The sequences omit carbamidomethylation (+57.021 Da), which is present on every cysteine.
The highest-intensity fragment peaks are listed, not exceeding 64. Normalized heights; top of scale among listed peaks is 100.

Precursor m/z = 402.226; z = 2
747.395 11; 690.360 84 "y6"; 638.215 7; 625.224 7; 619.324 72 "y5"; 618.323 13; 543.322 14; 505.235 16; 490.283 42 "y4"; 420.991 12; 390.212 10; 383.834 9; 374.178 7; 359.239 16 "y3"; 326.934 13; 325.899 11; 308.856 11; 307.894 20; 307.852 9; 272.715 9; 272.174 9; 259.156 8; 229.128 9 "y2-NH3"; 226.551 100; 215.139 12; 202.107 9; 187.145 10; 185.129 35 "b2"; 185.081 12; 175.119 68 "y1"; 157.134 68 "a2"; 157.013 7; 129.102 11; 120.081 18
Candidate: LAEMIAR
Chance of being right: 0.95
Chemical formula: C34H62N10O10S
Calculated mass: 802.4371 Da
Matched intensity: 51%
Neutral mass: 802.437 Da
Residues the ladder does not order: I5-A6

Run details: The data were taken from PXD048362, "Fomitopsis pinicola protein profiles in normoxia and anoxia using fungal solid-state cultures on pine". Sample organism: Fomitopsis pinicola. Digest: trypsin. Instrument for these spectra: Orbitrap Exploris 480.